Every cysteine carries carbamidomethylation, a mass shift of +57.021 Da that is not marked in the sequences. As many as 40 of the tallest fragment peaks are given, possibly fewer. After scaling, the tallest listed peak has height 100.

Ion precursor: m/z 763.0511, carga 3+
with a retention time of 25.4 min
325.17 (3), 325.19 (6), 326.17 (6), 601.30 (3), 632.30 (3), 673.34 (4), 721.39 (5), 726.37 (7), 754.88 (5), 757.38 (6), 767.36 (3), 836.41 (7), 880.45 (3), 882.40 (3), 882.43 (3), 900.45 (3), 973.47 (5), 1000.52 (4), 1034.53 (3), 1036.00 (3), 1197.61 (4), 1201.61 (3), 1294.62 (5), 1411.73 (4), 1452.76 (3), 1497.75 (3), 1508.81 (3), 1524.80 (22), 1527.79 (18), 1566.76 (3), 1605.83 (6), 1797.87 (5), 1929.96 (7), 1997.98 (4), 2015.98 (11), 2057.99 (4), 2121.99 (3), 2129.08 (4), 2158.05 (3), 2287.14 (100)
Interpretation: no confident match
Precursor neutral mass: 2286.131 Da

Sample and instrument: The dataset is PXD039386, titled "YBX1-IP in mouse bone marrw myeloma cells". Organism of origin: Mus musculus. Recorded for this sample: material: bone marrow myeloma cells; treatment: immunoprecipitation with anti-YBX1 antibody; extract: YBX1 immunoprecipitate, in-gel trypsin digest. Digestion was done with trypsin. Instrument = Q Exactive HF; fragmentation = CID.